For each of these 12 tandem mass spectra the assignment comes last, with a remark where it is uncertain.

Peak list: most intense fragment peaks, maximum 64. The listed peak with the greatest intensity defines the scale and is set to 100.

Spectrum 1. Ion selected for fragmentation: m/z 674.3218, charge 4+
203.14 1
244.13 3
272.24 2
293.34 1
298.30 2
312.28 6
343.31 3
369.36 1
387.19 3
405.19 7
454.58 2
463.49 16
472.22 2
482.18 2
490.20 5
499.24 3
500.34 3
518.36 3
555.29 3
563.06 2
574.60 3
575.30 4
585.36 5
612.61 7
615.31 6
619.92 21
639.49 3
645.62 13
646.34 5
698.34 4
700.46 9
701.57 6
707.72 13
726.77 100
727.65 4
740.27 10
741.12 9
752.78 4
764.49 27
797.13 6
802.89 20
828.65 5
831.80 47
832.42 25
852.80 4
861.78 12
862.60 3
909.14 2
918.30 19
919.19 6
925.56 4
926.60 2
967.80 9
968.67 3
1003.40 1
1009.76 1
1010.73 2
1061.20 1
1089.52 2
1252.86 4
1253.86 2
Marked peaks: 312.28 -> y2 | 585.36 -> y5 | 700.46 -> y6 | 925.56 -> y8 | 463.49 -> y8(2+) | 740.27 -> y13(2+) | 797.13 -> y14(2+) | 861.78 -> y15(2+) | 918.30 -> y16(2+) | 967.80 -> y17(2+) | 645.62 -> y17(3+) | 707.72 -> y18(3+) | 726.77 -> y19(3+) | 764.49 -> y20(3+) | 802.89 -> y21(3+) | 831.80 -> y22(3+) | 203.14 -> b2 | 405.19 -> b4 | 518.36 -> b5 | 575.30 -> b6 | 909.14 -> y16-H2O(2+) | 387.19 -> b4-H2O | 500.34 -> b5-H2O | 832.42 -> a8 | 701.57 -> y6 M+1 | 926.60 -> y8 M+1
Suggested sequence: DSSDIGWVLELPKEEAPQN[Deamidated]GTDHR, probability 95%

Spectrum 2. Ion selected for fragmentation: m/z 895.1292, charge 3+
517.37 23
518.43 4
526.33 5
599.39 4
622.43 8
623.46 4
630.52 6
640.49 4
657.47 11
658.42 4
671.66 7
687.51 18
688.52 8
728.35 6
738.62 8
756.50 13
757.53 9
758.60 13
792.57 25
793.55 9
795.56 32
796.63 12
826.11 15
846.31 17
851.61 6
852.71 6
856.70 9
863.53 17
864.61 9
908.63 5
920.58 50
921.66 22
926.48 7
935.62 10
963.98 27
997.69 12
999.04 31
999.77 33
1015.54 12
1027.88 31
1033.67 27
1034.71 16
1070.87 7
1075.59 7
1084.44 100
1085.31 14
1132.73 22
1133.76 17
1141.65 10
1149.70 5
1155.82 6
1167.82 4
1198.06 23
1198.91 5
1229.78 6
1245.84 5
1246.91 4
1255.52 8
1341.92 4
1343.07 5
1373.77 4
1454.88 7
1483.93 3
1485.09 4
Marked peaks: 517.37 -> y4 | 630.52 -> y5 | 687.51 -> y6 | 758.60 -> y7 | 1015.54 -> y9 | 1229.78 -> y11 | 856.70 -> b7 | 1155.82 -> b10 | 1341.92 -> b11 | 671.66 -> b11(2+) | 1454.88 -> b12 | 999.04 -> b17(2+) | 1027.88 -> b18(2+) | 1084.44 -> b19(2+) | 1198.06 -> b21(2+) | 1255.52 -> b22(2+) | 997.69 -> y9-H2O | 640.49 -> b5-H2O | 826.11 -> b14-H2O(2+) | 963.98 -> b16(2+) or y17(2+) | 518.43 -> y4 M+1 | 688.52 -> y6 M+1
Suggested sequence: [Carbamidomethyl]-RVEESVVNQGWITLQEAGINLDR, probability 35%; or RVEE[Carbamidomethyl]SVVNQGWITLQEAGINLDR, probability 20%; or RVE[Carbamidomethyl]ESVVNQGWITLQEAGINLDR, probability 15%; or other, probability 30%
The peaks do not settle the modification site.

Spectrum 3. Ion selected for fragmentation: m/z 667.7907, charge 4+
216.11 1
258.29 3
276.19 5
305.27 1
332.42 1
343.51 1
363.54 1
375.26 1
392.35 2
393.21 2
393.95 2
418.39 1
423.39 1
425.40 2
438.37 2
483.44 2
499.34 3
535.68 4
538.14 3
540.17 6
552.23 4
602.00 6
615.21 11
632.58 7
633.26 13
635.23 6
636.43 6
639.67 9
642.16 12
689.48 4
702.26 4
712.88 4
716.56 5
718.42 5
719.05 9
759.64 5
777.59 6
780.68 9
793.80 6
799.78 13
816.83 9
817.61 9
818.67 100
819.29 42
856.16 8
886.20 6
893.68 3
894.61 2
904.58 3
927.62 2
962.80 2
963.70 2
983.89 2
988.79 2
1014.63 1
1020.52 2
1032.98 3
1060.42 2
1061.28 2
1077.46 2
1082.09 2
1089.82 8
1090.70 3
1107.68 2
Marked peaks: 276.19 -> y2 | 702.26 -> y13(2+) | 816.83 -> y15(2+) | 642.16 -> y17(3+) | 780.68 -> y20(3+) | 799.78 -> y21(3+) | 818.67 -> y22(3+) | 633.26 -> b11(2+) | 777.59 -> b14(2+) | 927.62 -> b16(2+)
Suggested sequence: NTGGWNDYKNN[Deamidated]NSSNWGGGRPDEK, probability 45%; or NTGGWNDYKN[Deamidated]NNSSNWGGGRPDEK, probability 25%; or NTGGWN[Deamidated]DYKNNNSSNWGGGRPDEK, probability 5%; or other, probability 25%
The peaks do not settle the modification site.

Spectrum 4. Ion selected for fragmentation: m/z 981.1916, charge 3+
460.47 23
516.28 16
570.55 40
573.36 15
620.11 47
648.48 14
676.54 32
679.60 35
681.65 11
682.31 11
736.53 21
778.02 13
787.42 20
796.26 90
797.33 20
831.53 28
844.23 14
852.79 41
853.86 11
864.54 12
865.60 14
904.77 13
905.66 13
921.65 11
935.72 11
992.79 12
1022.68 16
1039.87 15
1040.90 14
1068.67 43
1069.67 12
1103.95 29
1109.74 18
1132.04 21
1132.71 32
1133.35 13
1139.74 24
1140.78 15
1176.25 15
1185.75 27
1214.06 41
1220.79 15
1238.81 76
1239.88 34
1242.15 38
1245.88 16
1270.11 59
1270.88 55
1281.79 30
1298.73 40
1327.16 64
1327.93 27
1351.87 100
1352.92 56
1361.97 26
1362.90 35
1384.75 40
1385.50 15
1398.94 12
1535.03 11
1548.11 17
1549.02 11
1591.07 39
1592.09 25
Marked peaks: 679.60 -> y5 | 921.65 -> y7 | 1022.68 -> y8 | 1109.74 -> y9 | 1281.79 -> y10 | 1591.07 -> y13 | 796.26 -> y13(2+) | 852.79 -> y14(2+) | 1068.67 -> b11 | 1139.74 -> b12 | 1238.81 -> b13 | 620.11 -> b13(2+) | 1351.87 -> b14 | 676.54 -> b14(2+) | 1548.11 -> b16 | 1214.06 -> b23(2+) | 1270.11 -> b24(2+) | 1327.16 -> b25(2+) | 864.54 -> b9-H2O | 865.60 -> b9-NH3 | 1220.79 -> b13-H2O | 1069.67 -> b11 M+1 | 1140.78 -> b12 M+1 | 1239.88 -> b13 M+1 | 1352.92 -> b14 M+1 | 1549.02 -> b16 M+1 | 1592.09 -> y13 M+1
Suggested sequence: QILGQLDGGSVAVLPVID[Carbamidomethyl]STNQYLLDR, probability 40%; or other, probability 60%

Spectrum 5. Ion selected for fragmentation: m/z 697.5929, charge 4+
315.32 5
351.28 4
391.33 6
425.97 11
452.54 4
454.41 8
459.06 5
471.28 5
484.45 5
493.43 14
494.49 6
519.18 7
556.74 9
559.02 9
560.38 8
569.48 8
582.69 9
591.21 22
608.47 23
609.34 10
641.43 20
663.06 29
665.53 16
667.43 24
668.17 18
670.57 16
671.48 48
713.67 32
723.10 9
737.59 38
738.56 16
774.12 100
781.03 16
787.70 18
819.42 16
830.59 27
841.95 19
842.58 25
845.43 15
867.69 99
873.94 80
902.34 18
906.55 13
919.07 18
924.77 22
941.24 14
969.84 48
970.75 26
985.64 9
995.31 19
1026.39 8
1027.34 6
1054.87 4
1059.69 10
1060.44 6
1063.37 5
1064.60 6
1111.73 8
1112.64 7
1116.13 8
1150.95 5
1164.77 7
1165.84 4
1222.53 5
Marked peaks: 493.43 -> y4 | 608.47 -> y5 | 425.97 -> y7(2+) | 519.18 -> y9(2+) | 781.03 -> y13(2+) | 845.43 -> y14(2+) | 902.34 -> y15(2+) | 995.31 -> y16(2+) | 1059.69 -> y17(2+) | 1116.13 -> y18(2+) | 906.55 -> y22(3+) | 670.57 -> b6 | 985.64 -> b8 | 969.84 -> b16(2+) | 1026.39 -> b17(2+) | 867.69 -> b14-H2O(2+) | 737.59 -> y6 or y12(2+) | 494.49 -> y4 M+1 | 609.34 -> y5 M+1
Suggested sequence: AVEEKIEWLESH[Carbamidomethyl]QDADIEDFKAK, probability 30%; or AVEEKIEWLESHQD[Carbamidomethyl]ADIEDFKAK, probability 15%; or AVEEKIEWLESHQDAD[Carbamidomethyl]IEDFKAK, probability 10%; or AVEEKIEWLESHQDADIE[Carbamidomethyl]DFKAK, probability 5%; or other, probability 40%
The peaks do not settle the modification site.

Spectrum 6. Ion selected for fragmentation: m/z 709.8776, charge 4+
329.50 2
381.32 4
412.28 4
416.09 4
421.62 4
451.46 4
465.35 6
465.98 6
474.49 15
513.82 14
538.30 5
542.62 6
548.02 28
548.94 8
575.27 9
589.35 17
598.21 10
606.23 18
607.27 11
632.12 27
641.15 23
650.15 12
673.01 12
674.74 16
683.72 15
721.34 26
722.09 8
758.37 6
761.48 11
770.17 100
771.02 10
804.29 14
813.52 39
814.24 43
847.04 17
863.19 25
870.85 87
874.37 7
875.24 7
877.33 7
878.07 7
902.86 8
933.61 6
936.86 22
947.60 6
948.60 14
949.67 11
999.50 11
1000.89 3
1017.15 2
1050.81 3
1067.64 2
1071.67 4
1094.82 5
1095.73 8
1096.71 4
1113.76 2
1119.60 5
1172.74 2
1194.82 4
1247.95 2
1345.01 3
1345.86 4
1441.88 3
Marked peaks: 606.23 -> y5 | 1119.60 -> y9 | 673.01 -> y11(2+) | 1441.88 -> y12 | 721.34 -> y12(2+) | 770.17 -> y13(2+) | 513.82 -> y13(3+) | 813.52 -> y14(2+) | 863.19 -> y15(2+) | 814.24 -> y21(3+) | 847.04 -> y22(3+) | 870.85 -> y23(3+) | 650.15 -> b12(2+) | 589.35 -> y5-NH3 | 1345.86 -> y24-H2O(2+) | 948.60 -> b9-NH3 | 1095.73 -> b10-NH3 | 641.15 -> b12-H2O(2+) | 474.49 -> y8(2+) or b9-H2O(2+) | 761.48 -> b7-H2O or y13-NH3(2+) | 936.86 -> y16(2+) or b17-H2O(2+) | 1096.71 -> b10-NH3 M+1
Suggested sequence: QVAVRPQSVFVSPPPKD[Carbamidomethyl]NNLSC[Carbamidomethyl]ALR, probability 50%; or QVAVRPQSVFVSPPPK[Carbamidomethyl]DNNLSC[Carbamidomethyl]ALR, probability 10%; or other, probability 40%
The peaks do not settle the modification site.

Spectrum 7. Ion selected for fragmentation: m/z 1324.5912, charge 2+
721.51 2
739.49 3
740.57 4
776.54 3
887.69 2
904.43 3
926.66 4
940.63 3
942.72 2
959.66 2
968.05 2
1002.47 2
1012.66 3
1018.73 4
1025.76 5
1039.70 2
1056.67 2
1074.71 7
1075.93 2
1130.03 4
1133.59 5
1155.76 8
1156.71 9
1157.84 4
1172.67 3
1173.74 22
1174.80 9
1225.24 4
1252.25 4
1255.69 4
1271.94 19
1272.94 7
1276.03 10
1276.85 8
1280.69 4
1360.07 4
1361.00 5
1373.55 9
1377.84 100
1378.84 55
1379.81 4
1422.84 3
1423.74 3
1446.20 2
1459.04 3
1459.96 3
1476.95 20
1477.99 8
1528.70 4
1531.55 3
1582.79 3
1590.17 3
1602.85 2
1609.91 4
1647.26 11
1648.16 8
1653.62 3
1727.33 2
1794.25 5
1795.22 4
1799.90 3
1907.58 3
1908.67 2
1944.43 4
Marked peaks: 776.54 -> y7 | 1018.73 -> y9 | 1280.69 -> y11 | 1377.84 -> y12 | 1476.95 -> y13 | 1590.17 -> y14 | 1647.26 -> y15 | 1794.25 -> y16 | 1002.47 -> b8 | 1172.67 -> b10 | 1271.94 -> b11 | 1459.04 -> y13-H2O | 904.43 -> b8-H3PO4 | 1074.71 -> b10-H3PO4 | 1155.76 -> b10-NH3 | 1173.74 -> b11-H3PO4 | 1602.85 -> a14 | 1276.03 -> prec-H3PO4(2+) | 1174.80 -> b11-H3PO4 M+1 | 1272.94 -> b11 M+1 | 1378.84 -> y12 M+1 | 1477.99 -> y13 M+1 | 1648.16 -> y15 M+1 | 1795.22 -> y16 M+1
Suggested sequence: S[Phospho]ESNEDLFGLVPFDEITGSQQQK, probability 75%; or SES[Phospho]NEDLFGLVPFDEITGSQQQK, probability 15%
The peaks do not settle the modification site.

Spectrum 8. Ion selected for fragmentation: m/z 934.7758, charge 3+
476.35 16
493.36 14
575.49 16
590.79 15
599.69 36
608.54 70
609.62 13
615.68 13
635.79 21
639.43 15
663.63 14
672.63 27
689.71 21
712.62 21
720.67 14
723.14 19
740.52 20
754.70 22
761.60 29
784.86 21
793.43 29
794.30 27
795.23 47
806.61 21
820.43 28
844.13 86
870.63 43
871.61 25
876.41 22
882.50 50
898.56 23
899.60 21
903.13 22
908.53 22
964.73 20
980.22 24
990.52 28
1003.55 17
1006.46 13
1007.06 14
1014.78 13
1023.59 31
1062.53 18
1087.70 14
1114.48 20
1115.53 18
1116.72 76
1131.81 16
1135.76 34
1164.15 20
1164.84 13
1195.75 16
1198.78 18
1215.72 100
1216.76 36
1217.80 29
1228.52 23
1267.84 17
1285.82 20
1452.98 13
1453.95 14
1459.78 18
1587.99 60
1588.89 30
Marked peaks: 476.35 -> y4 | 575.49 -> y5 | 761.60 -> y7 | 876.41 -> y8 | 990.52 -> y9 | 1215.72 -> y11 | 608.54 -> y11(2+) | 672.63 -> y12(2+) | 793.43 -> y14(2+) | 844.13 -> y15(2+) | 1087.70 -> y20(2+) | 1003.55 -> b10 | 1116.72 -> b11 | 1459.78 -> b14 | 1587.99 -> b15 | 1164.15 -> b22(2+) | 1228.52 -> b23(2+) | 1198.78 -> y11-NH3 | 740.52 -> b7-H2O | 1216.76 -> y11 M+1 | 1588.89 -> b15 M+1
Suggested sequence: VLNSQSESSALTNQQPQNN[Deamidated]GEVQNSK, probability 85%; or VLNSQSESSALTNQQPQN[Deamidated]NGEVQNSK, probability 5%
The peaks do not settle the modification site.

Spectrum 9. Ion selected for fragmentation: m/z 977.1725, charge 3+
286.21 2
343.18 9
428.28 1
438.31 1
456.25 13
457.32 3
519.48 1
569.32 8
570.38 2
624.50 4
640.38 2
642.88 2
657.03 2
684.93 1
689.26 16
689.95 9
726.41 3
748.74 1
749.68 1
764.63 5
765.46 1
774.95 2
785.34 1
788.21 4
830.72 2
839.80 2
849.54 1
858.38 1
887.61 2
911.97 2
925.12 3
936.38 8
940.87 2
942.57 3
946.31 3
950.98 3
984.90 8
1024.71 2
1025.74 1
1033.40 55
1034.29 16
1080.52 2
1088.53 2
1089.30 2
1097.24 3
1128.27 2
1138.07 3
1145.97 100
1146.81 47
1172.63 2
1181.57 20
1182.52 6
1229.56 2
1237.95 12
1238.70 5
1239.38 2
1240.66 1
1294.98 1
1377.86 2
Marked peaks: 936.38 -> y18(2+) | 624.50 -> y18(3+) | 984.90 -> y19(2+) | 657.03 -> y19(3+) | 1033.40 -> y20(2+) | 689.26 -> y20(3+) | 1097.24 -> y21(2+) | 1145.97 -> y22(2+) | 1181.57 -> y23(2+) | 1237.95 -> y24(2+) | 343.18 -> b4 | 456.25 -> b5 | 569.32 -> b6 | 457.32 -> b5 M+1 | 570.38 -> b6 M+1
Suggested sequence: [Formyl]-GAEGILAPQPPPPQQHQERPGAAAIGSAR, probability 35%; or other, probability 65%

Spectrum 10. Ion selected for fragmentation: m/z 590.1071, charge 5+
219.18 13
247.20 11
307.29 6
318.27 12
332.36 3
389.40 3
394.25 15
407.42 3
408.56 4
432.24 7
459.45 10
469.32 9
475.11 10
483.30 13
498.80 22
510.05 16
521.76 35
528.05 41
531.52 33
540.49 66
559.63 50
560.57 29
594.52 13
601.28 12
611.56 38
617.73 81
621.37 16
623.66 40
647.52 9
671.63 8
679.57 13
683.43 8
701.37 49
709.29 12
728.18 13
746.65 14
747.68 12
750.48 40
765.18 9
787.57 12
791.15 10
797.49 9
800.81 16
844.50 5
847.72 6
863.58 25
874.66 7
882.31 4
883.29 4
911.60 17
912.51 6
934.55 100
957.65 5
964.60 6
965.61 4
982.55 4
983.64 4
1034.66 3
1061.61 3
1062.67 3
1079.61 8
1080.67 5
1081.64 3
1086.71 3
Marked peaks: 432.24 -> y4 | 709.29 -> y6 | 911.60 -> y8 | 982.55 -> y9 | 1079.61 -> y10 | 540.49 -> y10(2+) | 475.11 -> b14(3+) | 498.80 -> b15(3+) | 791.15 -> b16(2+) | 528.05 -> b16(3+) | 847.72 -> b17(2+) | 594.52 -> b18(3+) | 934.55 -> b19(2+) | 623.66 -> b19(3+) | 679.57 -> b21(3+) | 1061.61 -> y10-H2O | 1034.66 -> b10-H2O | 912.51 -> y8 M+1 | 1080.67 -> y10 M+1
Suggested sequence: [Carbamidomethyl]-KPPRPGAPGHLGSLASLSSPADSYNEGVK, probability 40%; or KPPRPGAPGH[Carbamidomethyl]LGSLASLSSPADSYNEGVK, probability 20%; or K[Carbamidomethyl]PPRPGAPGHLGSLASLSSPADSYNEGVK, probability 10%; or other, probability 30%
The peaks do not settle the modification site.

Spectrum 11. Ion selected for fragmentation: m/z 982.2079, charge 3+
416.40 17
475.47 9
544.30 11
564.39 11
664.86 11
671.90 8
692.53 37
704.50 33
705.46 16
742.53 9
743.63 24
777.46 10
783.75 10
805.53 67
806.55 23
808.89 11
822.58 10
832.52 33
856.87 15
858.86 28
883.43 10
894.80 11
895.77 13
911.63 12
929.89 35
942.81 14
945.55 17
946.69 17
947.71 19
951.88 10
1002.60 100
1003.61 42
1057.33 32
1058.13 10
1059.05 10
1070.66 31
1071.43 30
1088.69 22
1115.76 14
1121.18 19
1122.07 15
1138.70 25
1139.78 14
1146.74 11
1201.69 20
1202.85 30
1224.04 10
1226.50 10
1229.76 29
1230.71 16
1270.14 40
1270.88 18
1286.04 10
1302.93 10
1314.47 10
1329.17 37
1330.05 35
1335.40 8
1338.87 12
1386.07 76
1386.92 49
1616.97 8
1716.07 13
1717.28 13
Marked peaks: 416.40 -> y3 | 544.30 -> y4 | 704.50 -> y5 | 832.52 -> y6 | 945.55 -> y7 | 1002.60 -> y8 | 1115.76 -> y9 | 1229.76 -> y10 | 1070.66 -> y20(2+) | 564.39 -> b5 | 692.53 -> b6 | 805.53 -> b7 | 1088.69 -> b10 | 1302.93 -> b12 | 1616.97 -> b16 | 1716.07 -> b17 | 858.86 -> b17(2+) | 1057.33 -> b21(2+) | 1121.18 -> b22(2+) | 1329.17 -> b25(2+) | 1386.07 -> b26(2+) | 475.47 -> b4-H2O | 743.63 -> b15-H2O(2+) | 705.46 -> y5 M+1 | 806.55 -> b7 M+1 | 1003.61 -> y8 M+1 | 1230.71 -> y10 M+1
Suggested sequence: [Formyl]-HLTLAQLPSVLTGSGLVNIGLQC[Carbamidomethyl]QQLR, probability 65%; or HLT[Formyl]LAQLPSVLTGSGLVNIGLQC[Carbamidomethyl]QQLR, probability 20%; or other, probability 15%
The peaks do not settle the modification site.

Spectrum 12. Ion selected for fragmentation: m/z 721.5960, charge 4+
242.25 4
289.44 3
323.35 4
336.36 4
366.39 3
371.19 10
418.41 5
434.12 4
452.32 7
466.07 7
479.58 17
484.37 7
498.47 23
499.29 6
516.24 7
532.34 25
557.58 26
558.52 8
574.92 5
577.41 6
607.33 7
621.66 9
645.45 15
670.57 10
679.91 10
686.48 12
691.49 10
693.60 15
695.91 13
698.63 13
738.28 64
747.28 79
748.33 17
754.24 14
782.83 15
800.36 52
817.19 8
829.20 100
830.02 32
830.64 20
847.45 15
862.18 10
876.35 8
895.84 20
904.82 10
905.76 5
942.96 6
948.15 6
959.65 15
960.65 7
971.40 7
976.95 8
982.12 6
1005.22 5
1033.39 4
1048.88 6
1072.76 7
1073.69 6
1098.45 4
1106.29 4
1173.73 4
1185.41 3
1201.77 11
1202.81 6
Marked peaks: no ion series assigned
Suggested sequence: none found

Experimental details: Organism: Homo sapiens. BioID proximity biotinylation was used to map the in-cell neighbours of the invadopodia protein Tks5 in MDA-MB-231 breast cancer cells seeded on gelatin. Biotinylated proteins captured from cells expressing full-length Tks5-BirA*, PX-domain-deleted Tks5-BirA* (short form, not localized to invadopodia) or BirA* alone were compared by label-free quantification, with biological duplicates each injected three times. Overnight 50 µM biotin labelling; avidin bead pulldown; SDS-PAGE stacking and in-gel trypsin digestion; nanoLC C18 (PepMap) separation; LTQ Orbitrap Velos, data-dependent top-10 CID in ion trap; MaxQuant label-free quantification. Digestion of the proteins employed trypsin. Run on LTQ Orbitrap Velos. Fragment masses are of low resolution, good to about 0.5 m/z.